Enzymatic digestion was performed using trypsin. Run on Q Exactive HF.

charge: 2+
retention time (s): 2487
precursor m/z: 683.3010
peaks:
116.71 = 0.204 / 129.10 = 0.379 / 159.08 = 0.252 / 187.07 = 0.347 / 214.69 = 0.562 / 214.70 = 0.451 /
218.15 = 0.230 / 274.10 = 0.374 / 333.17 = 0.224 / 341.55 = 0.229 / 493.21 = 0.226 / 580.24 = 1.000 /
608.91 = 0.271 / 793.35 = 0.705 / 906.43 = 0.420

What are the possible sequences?
  ADSGEINVSC[Carbamidomethyl]DAK	99%

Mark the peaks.
218.15 = y2; 333.17 = y3; 493.21 = y4; 580.24 = y5; 793.35 = y7; 906.43 = y8; 187.07 = b2; 274.10 = b3; 129.10 = y1-H2O; 159.08 = a2

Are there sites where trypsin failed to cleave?
Missed sites: 0.

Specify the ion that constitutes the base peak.
m/z 580.24: y5, the last 5 residues (SCDAK), charge 1+.

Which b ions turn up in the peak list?
b2 and b3.

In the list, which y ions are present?
y2, y3, y4, y5, y7 and y8.